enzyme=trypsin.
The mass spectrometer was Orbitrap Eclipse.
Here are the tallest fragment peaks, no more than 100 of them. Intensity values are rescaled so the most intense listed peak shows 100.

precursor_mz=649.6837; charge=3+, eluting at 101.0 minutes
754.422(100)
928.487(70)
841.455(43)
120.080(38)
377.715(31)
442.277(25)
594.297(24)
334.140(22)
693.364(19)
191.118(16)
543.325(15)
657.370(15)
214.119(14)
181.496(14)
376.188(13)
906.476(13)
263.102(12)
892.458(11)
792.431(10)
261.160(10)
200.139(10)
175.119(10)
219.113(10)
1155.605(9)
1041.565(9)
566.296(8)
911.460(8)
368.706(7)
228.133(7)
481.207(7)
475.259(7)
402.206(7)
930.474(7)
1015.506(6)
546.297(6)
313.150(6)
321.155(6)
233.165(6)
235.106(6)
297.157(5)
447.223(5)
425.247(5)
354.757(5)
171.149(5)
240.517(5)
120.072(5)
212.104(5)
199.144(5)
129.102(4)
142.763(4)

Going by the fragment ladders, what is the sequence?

The neutral mass of the precursor (m/z 649.6837, 3+) is 1946.029 Da.

y series (read from the C-terminus; start 19.018, water plus a proton):
y1 175.119: +156.101 = R
y 442.277: +267.158 = a gap that this step does not resolve
y 543.325: +101.048 = T
y 657.370: +114.045 = N
y 754.422: +97.052 = P
y 841.455: +87.033 = S
y 928.487: +87.032 = S
y 1041.565: +113.078 = L/I
y 1155.605: +114.040 = N
End of the y ladder to MH+: 791.43 = a gap that this step does not resolve

Series: b; read from: N-terminus; start: a proton (1.007):
b2 219.113: +218.106 = a gap that could be A + F
b3 334.140: +115.027 = D
b4 481.207: +147.067 = F
b5 594.297: +113.090 = L/I
b6 693.364: +99.067 = V
b7 792.431: +99.067 = V
b8 906.476: +114.045 = N

These steps get as far as <218.106>DFLVVNLSSPNT<267.158>R, leaving the gaps open. I and L are not distinguished.

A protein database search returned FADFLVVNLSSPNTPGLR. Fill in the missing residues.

218.106: FA, 218.106 by calculation
267.158: PGL, 267.158 by calculation
Total: 1946.026 Da calculated, 1946.029 Da from the precursor.

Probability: 0.99
Assigned peaks:
* 120.080 = F immonium
* 171.149 = int(VV-CO)
* 175.119 = y1
* 191.118 = a2
* 199.144 = int(VV)
* 200.139 = int(NL-CO)
* 212.104 = int(PN)
* 214.119 = int(VN)
* 219.113 = b2
* 228.133 = int(NL)
* 233.165 = int(FL-CO)
* 235.106 = int(DF-CO)
* 261.160 = int(FL)
* 263.102 = int(DF)
* 313.150 = int(PNT)
* 334.140 = b3
* 368.706 = y7-H2O^2
* 376.188 = int(DFL)
* 377.715 = y7^2
* 425.247 = y4-NH3
* 442.277 = y4
* 447.223 = int(ADFL)
* 475.259 = int(DFLV)
* 481.207 = b4
* 543.325 = y5
* 566.296 = a5
* 594.297 = b5
* 657.370 = y6
* 693.364 = b6
* 754.422 = y7
* 792.431 = b7
* 841.455 = y8
* 906.476 = b8
* 911.460 = y9-NH3
* 928.487 = y9
* 1041.565 = y10
* 1155.605 = y11